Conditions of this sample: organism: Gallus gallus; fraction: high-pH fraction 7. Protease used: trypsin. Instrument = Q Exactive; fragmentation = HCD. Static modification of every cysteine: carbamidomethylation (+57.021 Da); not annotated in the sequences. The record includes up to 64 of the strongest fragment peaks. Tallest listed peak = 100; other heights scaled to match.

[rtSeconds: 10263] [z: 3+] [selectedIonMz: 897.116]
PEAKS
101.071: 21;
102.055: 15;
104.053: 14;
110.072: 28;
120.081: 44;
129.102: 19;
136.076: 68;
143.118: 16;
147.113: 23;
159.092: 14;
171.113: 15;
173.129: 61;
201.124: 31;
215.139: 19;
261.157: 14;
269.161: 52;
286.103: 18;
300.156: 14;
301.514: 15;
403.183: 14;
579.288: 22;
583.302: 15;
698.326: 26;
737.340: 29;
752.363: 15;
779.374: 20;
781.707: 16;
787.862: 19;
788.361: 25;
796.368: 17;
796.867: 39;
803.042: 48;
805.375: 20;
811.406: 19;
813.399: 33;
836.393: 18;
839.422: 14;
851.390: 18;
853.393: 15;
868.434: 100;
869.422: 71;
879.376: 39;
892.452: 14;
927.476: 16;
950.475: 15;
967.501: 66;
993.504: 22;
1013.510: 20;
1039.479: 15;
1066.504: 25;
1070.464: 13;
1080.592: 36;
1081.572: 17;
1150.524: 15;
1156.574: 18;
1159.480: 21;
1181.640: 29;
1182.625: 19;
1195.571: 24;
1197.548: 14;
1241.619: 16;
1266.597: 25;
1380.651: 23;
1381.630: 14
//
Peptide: SITEEIGHAQEANQTLVGIDWQHL, probability 99%
Modified residues: none | Calculated mass: 2688.3144 Da | Share of listed intensity explained: 49% | Backbone bonds with an ion: 13 of 23 | Peptide ends: one end was not made by the enzyme | Residues whose order the peaks leave open: S1-I2, T3-Q10, W21-Q22, H23-L24
Identified fragments: 101.07 imm Q | 102.06 imm E | 110.07 imm H | 143.12 IG-CO internal | 159.09 imm W | 171.11 IG internal | 173.13 a2 | 201.12 b2 | 215.14 IT internal | 269.16 y2 | 300.16 EIG internal | 583.30 y4 | 698.33 y5 | 796.37 b15-H2O^2 | 796.87 b15-NH3^2 | 805.38 b15^2 | 811.41 y6 | 851.39 y7-NH3 | 853.39 b16-NH3^2 | 868.43 y7 | 950.48 y8-NH3 | 967.50 y8 | 1066.50 b10 | 1080.59 y9 | 1181.64 y10 | 1195.57 b11 | 1266.60 b12 | 1380.65 b13